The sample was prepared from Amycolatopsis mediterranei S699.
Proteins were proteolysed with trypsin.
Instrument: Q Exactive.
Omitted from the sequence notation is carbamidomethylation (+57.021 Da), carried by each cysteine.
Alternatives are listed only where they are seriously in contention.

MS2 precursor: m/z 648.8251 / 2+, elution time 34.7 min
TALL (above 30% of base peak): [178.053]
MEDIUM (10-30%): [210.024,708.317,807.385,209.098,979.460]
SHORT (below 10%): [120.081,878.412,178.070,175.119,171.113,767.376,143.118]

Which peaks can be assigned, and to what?
y1 +R = 175.119, y6 = 708.317, y7 +V = 807.385, y9 +TA = 979.460, b2 +AV = 171.113, a2 = 143.118, imm F = 120.081

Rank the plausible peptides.
- AVFTAVSDTTER	near certain

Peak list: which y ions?
y1, y6, y7 and y9.